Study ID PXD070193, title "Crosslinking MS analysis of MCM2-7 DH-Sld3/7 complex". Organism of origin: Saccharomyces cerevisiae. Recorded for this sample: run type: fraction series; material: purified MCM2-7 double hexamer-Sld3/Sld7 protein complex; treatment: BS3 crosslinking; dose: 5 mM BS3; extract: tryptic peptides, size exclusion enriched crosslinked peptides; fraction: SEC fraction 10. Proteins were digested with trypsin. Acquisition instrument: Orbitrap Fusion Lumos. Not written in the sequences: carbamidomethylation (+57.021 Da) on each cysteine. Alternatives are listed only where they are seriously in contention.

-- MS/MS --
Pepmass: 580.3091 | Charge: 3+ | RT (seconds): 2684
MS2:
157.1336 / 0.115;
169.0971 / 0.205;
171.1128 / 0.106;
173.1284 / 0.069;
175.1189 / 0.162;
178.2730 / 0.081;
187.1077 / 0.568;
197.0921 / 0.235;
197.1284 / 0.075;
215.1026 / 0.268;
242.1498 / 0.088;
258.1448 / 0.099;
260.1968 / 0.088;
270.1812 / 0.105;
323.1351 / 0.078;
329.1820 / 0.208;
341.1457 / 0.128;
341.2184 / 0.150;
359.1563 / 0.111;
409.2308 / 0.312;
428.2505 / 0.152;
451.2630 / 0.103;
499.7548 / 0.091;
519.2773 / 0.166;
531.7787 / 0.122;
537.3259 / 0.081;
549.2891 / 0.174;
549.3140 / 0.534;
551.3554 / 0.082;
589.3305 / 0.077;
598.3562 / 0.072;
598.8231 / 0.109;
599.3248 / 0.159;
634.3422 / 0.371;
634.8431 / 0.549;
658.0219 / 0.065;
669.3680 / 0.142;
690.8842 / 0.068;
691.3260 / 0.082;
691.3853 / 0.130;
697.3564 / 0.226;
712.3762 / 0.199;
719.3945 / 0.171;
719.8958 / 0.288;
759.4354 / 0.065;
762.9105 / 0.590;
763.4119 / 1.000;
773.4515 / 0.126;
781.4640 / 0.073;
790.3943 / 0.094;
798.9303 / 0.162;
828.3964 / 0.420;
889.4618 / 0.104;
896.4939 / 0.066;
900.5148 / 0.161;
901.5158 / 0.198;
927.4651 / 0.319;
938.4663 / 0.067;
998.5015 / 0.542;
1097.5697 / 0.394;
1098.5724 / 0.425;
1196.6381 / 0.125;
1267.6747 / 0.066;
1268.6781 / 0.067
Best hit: (+42.01)-TASGIAVVAVMCKPHR, probability 0.80
Measured neutral mass: 1737.905 Da
Annotated peaks:
171.1128 internal GI
175.1189 y1
187.1077 a2
197.0921 b2-18
215.1026 b2
242.1498 internal GIA
258.1448 internal SGI
270.1812 internal AVV
329.1820 internal ASGI
341.1457 b4-18
341.2184 internal GIAV
359.1563 b4
409.2308 y3
499.7548 y8(2+)
537.3259 y4
549.2891 y9(2+)
598.8231 y10(2+)
599.3248 y10(2+)+i
634.3422 y11(2+)
634.8431 y11(2+)+i
690.8842 y12(2+)
697.3564 y5
719.3945 y13(2+)
719.8958 y13(2+)+i
762.9105 y14(2+)
763.4119 y14(2+)+i
828.3964 y6
927.4651 y7
998.5015 y8
1097.5697 y9
1098.5724 y9+i
1196.6381 y10
1267.6747 y11
1268.6781 y11+i